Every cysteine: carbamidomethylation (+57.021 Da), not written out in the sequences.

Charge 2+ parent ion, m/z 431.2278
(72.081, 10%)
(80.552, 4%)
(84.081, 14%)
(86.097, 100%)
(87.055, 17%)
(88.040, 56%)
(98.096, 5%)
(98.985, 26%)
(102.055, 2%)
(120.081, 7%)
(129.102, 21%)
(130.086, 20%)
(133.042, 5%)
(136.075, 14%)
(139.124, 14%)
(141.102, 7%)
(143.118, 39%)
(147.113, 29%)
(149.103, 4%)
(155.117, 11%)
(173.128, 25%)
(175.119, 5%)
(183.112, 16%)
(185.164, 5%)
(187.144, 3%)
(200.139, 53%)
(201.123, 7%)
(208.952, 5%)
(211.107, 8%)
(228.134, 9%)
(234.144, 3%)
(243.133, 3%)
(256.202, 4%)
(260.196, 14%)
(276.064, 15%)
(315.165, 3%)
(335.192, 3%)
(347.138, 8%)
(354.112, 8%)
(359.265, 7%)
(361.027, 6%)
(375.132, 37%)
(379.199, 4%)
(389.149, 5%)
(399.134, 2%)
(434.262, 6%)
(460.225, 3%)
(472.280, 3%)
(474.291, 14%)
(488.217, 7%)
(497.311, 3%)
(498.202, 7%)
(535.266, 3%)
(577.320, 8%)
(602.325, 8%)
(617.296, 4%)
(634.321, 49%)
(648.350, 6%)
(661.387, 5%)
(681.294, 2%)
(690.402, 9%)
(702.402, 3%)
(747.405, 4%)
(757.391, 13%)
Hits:
1) NLCDVIK [high, 99%]
Mods: only the fixed ones | Formula: C36H64N10O12S | Calculated mass: 860.4426 Da | Precursor mass error: -1.8 ppm | Intensity explained: 61% | Bond coverage: 6 of 6 | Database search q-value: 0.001 | Protein match: Sulfide:quinone oxidoreductase, mitochondrial (A0A3Q0KGN3) | Location: 395-401 | Observed mass: 860.441 Da | Order not fixed by the main ion series: none
Annotation: Imm-L/I (86.097), Imm-D (88.040), a2 (200.139), y5 (634.321), int CDV (375.132), y1 (147.113), y1-H2O (129.102), y1-NH3 (130.086), a1 (87.055), int CD (276.064), y2 (260.196), y4 (474.291), Imm-K-NH3 (84.081), Imm-V (72.081), b2 (228.134), b2-NH3 (211.107), int LCDV (488.217), y3 (359.265), int LCD (389.149), Imm-C(cam) (133.042), y5-NH3 (617.296), y6 (747.405)

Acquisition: organism=Schistosoma mansoni. Experimental condition: material: esophageal fragment of adult worm; time: adult, 45 days after mouse infection. Proteins were proteolysed with trypsin. Analysis was carried out on Q Exactive HF.